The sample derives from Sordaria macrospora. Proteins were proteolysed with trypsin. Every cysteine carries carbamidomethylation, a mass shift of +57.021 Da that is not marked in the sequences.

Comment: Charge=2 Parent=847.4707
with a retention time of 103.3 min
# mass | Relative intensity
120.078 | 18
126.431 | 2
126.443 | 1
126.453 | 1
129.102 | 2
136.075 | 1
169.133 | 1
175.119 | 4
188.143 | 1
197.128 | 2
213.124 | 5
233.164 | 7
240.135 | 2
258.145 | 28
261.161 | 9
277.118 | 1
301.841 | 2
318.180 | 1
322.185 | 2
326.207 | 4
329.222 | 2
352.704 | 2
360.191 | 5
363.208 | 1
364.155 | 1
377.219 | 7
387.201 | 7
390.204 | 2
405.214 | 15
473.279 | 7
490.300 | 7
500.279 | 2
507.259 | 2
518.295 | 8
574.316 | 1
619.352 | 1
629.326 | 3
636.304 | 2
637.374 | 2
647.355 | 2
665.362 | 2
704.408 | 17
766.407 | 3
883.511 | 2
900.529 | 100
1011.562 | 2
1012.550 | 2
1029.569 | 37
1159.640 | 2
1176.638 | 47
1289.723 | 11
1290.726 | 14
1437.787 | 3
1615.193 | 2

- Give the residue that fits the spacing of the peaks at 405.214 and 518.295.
  For a gap of 113.081, the match is leucine or isoleucine (L/I), with residue mass 113.084.

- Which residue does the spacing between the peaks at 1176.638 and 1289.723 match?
  A difference of 113.085 is observed; it matches leucine or isoleucine (L/I), residue mass 113.084.

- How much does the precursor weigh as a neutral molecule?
  1692.927 Da, calculated as (m/z − 1.00728) × 2.

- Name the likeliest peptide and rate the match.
  SGLFLFEPVPVSVFR 0.99

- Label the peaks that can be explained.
  175.119 y1+ | 322.185 y2+ | 704.408 y6+ | 900.529 y8+ | 1029.569 y9+ | 1176.638 y10+ | 1289.723 y11+ | 258.145 b3+ | 405.214 b4+ | 518.295 b5+ | 665.362 b6+ | 1011.562 y9-H2O+ | 1012.550 y9-NH3+ | 240.135 b3-H2O+ | 387.201 b4-H2O+ | 647.355 b6-H2O+ | 377.219 a4+ | 490.300 a5+ | 637.374 a6+ | 169.133 int PV-CO | 197.128 int PV | 233.164 int LF-CO | 261.161 int LF | 277.118 int FE | 318.180 int GLF | 390.204 int LFE | 120.078 imm F | 1290.726 y11+ isotope

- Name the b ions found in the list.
  b3, b4, b5 and b6.

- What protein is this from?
  Wax synthase domain-containing protein (SMACR_04829, A0A8S8ZTI2), residues 762 to 776.

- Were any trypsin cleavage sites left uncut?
  No.